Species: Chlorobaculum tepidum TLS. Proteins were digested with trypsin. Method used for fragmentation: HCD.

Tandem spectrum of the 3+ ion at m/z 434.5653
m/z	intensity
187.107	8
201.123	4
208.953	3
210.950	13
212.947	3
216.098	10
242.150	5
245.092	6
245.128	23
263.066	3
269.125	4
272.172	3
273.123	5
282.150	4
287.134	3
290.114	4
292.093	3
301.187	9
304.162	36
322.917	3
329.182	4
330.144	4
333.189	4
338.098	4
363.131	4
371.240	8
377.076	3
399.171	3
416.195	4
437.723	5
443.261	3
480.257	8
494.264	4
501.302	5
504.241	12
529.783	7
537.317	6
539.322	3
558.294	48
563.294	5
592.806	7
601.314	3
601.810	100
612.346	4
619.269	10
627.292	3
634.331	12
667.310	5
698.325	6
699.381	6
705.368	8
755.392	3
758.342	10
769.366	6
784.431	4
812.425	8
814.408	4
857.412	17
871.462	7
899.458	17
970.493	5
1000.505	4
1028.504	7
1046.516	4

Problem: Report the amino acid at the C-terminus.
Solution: Arginine, symbol R.

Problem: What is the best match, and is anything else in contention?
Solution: VSGAIVRDAEER
Certainty: 0.99

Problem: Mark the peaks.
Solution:
- y_11^2, 601.810
- y_10^2, 558.294
- y_2, 304.162
- y_7-17, 857.412
- y_4, 504.241
- int SGA, 216.098
- y_6-17, 758.342
- y_5, 619.269
- b_2, 187.107
- y_9^2, 529.783
- y_11-18^2, 592.806
- y_8-17, 970.493
- int GAI, 242.150
- y_7^2, 437.723
- y_8^2, 494.264
- int SGAI, 329.182
- y_2-17, 287.134

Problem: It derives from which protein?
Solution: Cysteine synthase/cystathionine beta-synthase family protein (CT1921, Q8KB68), residues 45 to 56.